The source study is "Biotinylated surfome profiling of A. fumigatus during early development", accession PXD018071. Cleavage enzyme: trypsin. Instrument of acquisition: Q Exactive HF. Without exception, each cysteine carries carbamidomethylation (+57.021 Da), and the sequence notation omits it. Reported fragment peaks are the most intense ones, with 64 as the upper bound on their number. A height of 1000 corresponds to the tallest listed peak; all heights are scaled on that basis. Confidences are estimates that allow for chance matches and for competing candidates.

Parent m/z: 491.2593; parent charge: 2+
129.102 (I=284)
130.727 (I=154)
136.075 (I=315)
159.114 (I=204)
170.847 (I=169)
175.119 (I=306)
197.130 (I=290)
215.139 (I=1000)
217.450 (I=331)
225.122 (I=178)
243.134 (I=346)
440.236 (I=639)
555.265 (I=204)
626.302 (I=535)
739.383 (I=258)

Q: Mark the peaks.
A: 175.119 [y1], 440.236 [y3], 555.265 [y4], 626.302 [y5], 739.383 [y6], 243.134 [b2], 225.122 [b2-H2O], 215.139 [a2]

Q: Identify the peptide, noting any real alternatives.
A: ELLADHQR, very strong, 99%

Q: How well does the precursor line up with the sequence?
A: Against the calculated m/z of 491.2592, the error is +0.1 ppm.